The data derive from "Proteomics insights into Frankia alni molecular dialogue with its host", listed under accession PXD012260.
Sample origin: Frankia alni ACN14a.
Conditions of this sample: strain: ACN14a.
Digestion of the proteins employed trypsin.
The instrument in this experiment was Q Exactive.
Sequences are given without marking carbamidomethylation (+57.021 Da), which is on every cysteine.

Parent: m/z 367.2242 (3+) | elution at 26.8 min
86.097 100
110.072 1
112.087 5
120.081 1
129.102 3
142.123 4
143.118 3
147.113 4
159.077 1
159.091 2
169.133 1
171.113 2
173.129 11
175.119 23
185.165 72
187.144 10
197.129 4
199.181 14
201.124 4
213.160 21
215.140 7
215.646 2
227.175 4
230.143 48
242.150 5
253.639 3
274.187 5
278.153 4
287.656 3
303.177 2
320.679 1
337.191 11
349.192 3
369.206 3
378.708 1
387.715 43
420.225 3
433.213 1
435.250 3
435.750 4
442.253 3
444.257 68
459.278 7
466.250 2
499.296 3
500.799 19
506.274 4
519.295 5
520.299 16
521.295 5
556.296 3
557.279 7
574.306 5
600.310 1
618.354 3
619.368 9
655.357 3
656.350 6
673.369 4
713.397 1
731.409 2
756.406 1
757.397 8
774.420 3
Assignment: VLITVDGARR
Probability: 0.99
Monoisotopic mass: 1098.6509 Da
Intensity explained: 83%
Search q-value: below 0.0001
Residues the ladder does not order: G7-R9
Interpreted peaks:
86.097	immonium L/I
112.087	immonium R-NH3
173.129	int(TV-CO)
175.119	y1
185.165	a2
187.144	int(IT-CO)
197.129	int(IT-H2O)
199.181	int(LI-CO)
201.124	int(TV)
213.160	b2
215.140	int(IT)
227.175	int(LI)
230.143	y4^2
287.656	y5^2
337.191	y6^2
378.708	y7-H2O^2
387.715	y7^2
435.250	y8-H2O^2
442.253	y4-NH3
444.257	y8^2
459.278	y4
500.799	y9^2
556.296	y5-H2O
557.279	y5-NH3
574.306	y5
655.357	y6-H2O
656.350	y6-NH3
673.369	y6
756.406	y7-H2O
757.397	y7-NH3
774.420	y7